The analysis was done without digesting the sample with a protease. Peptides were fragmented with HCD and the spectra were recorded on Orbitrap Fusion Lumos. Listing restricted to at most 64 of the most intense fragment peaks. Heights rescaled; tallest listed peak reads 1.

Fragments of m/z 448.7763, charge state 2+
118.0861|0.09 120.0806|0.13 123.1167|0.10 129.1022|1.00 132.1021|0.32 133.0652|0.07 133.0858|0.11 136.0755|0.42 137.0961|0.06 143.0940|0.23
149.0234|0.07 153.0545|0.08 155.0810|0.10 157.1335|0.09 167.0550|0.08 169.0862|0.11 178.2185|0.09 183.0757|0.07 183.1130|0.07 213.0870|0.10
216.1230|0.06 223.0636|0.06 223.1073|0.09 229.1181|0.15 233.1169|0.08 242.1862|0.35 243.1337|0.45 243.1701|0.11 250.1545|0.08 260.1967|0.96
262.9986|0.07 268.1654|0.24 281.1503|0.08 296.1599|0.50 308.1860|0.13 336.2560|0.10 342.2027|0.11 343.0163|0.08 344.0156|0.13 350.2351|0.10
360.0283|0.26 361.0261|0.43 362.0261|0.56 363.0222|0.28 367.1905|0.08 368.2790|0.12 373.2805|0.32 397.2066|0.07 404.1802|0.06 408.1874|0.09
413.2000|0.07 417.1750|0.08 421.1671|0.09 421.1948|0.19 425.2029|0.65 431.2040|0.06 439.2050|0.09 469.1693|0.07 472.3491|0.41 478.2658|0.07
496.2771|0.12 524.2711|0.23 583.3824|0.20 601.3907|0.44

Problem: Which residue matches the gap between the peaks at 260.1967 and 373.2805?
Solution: They sit 113.0838 apart, and that matches leucine or isoleucine (L/I) (residue mass 113.0841).

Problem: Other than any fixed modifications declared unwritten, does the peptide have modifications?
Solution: Yes, as follows: cyclisation to pyroglutamate on the N-terminus.

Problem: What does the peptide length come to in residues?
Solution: 8 residues.

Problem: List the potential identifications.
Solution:
1. [Gln->pyro-Glu]-QALEVLKI, 0.99

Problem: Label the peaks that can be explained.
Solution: {"y(1)": 132.1021, "y(2)": 260.1967, "y(3)": 373.2805, "y(4)": 472.3491, "y(5)": 601.3907, "b(2)": 183.0757, "b(3)": 296.1599, "b(4)": 425.2029, "b(5)": 524.2711, "y(2)-H2O": 242.1862, "y(2)-NH3": 243.1701, "y(5)-H2O": 583.3824, "a(2)": 155.0810, "a(3)": 268.1654, "a(4)": 397.2066, "a(5)": 496.2771, "internal LEV": 342.2027}

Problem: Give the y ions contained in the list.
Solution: y1, y2, y3, y4 and y5.

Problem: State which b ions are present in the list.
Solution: b2, b3, b4 and b5.

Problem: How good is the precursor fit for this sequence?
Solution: A theoretical m/z of 448.7762 puts the error at +0.2 ppm.

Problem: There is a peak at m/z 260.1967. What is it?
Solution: The peak at m/z 260.1967 is assigned to y(2), which represents the last 2 residues (KI), charge 1+.